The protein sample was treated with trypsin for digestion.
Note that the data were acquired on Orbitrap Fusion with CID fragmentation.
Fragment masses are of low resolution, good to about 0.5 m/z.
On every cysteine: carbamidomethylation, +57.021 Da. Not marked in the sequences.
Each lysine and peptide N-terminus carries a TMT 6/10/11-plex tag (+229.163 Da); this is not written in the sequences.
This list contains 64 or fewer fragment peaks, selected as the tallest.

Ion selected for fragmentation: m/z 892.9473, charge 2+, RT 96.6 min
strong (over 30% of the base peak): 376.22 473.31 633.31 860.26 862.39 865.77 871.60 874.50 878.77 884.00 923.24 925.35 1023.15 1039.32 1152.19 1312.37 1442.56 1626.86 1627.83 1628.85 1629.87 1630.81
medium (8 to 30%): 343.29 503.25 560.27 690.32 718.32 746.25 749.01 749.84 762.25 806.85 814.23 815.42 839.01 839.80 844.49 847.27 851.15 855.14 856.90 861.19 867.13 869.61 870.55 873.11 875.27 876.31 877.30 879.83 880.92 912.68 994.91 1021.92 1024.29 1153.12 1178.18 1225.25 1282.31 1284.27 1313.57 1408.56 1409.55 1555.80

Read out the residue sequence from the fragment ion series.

The neutral mass of the precursor (m/z 892.9473, 2+) is 1783.880 Da.

y series, C-terminal end first, starting from the mass of water plus a proton (19.018):
y1 376.22: +357.20 = K(+229.16)
y2 473.31: +97.09 = P
y3 633.31: +160.00 = C(+57.02)
y4 762.25: +128.94 = E
y5 925.35: +163.10 = Y
y6 1039.32: +113.97 = N
y7 1225.25: +185.93 = W
y8 1282.31: +57.06 = G
y9 1442.56: +160.25 = C(+57.02)
Intact peptide (MH+) less the final y ion: 342.33 = L/I with the terminal +229.16

Starting from a proton (1.007), the b series reads from the N-terminus:
b1 343.29: +342.28 = L/I with the terminal +229.16
b2 503.25: +159.96 = C(+57.02)
b3 560.27: +57.02 = G
b4 746.25: +185.98 = W
b5 860.26: +114.01 = N
b6 1023.15: +162.89 = Y
b7 1152.19: +129.04 = E
b8 1312.37: +160.18 = C(+57.02)
Spacing between the final b ion and MH+ minus water: 454.51 = a gap that may be K(+229.16) + P (this step gives no order)

Assigned peptide ICGWNYECPK, theoretical mass 1783.879 Da. Caveat: nothing in these steps tells L from I.

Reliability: firm
Matched peaks: 343.29 b1; 376.22 y1; 473.31 y2; 503.25 b2; 560.27 b3; 633.31 y3; 718.32 a4; 746.25 b4; 762.25 y4; 860.26 b5; 861.19 b5 M+1; 884.00 p-H2O++; 925.35 y5; 1023.15 b6; 1024.29 b6 M+1; 1039.32 y6; 1152.19 b7; 1153.12 b7 M+1; 1225.25 y7; 1282.31 y8; 1312.37 b8; 1313.57 b8 M+1; 1442.56 y9